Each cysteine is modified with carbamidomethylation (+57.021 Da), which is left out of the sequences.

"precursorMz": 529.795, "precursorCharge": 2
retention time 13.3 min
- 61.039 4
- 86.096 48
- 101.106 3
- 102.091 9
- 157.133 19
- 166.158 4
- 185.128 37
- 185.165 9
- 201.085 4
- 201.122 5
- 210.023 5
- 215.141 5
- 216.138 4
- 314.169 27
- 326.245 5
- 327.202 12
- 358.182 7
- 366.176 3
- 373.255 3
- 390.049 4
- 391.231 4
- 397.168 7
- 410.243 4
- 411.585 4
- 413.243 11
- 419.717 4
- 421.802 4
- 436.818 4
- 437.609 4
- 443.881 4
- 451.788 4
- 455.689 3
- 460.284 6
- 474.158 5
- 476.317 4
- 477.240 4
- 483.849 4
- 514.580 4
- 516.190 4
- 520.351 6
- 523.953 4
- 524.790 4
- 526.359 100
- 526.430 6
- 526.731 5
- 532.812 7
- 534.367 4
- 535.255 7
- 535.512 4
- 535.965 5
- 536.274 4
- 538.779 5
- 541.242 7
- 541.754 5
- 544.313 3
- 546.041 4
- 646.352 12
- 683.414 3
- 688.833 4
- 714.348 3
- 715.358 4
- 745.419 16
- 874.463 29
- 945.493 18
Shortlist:
- IAEVADAKNK, probability 0.95
Chemical formula: C45H79N13O16 | Backbone bonds with an ion: 5 of 9 | Observed mass: 1057.575 Da | Residues the ladder does not order: A5-D6, A7-K10
Interpreted peaks: [(460.284, "y4+"), (646.352, "y6+"), (745.419, "y7+"), (874.463, "y8+"), (945.493, "y9+"), (185.128, "b2+"), (314.169, "b3+"), (413.243, "b4+"), (157.133, "a2+"), (86.096, "imm. L/I"), (101.106, "imm. K")]

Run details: Peptides were generated by digestion with trypsin. Fragmentation technique: CID.